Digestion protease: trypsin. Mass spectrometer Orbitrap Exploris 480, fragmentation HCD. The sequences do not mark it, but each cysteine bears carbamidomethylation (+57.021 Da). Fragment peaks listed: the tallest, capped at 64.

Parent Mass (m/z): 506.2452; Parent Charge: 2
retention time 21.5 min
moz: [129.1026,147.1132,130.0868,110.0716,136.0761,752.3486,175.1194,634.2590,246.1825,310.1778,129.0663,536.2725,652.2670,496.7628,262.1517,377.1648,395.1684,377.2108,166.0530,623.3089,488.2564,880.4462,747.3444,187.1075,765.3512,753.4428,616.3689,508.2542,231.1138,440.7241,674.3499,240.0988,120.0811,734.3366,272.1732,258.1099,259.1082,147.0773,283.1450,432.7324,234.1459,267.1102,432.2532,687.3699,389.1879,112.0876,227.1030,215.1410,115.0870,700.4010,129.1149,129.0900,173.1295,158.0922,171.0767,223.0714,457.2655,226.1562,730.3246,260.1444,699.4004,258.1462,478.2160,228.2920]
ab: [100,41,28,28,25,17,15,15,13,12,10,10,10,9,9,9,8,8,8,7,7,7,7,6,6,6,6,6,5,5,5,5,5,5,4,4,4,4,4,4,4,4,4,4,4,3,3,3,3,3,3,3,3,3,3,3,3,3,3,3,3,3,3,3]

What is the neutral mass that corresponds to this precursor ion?
Take the m/z, subtract 1.00728, multiply what remains by 2, and you get 1010.476 Da.

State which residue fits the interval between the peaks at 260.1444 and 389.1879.
The match is glutamate (E): gap 129.0435, residue mass 129.0426.

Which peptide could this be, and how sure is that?
MKESPEYK - high, 99%

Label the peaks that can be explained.
129.10 y1-H2O; 147.11 y1; 130.09 y1-NH3; 136.08 imm Y; 752.35 y6; 310.18 y2; 536.27 y4; 623.31 y5; 880.45 y7; 440.72 y7++; 734.34 y6-H2O; 389.19 b3; 260.14 b2

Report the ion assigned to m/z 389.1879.
m/z: 389.1879 | Ion: b3 | Description: the first 3 residues (MKE), charge 1+

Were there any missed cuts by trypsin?
1 altogether: after K2.

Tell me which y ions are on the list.
y1, y2, y4, y5, y6 and y7.

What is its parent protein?
Uncharacterized protein (A0A8R2R0R9), residues 460 to 467; number of other genes with the same peptide: 5.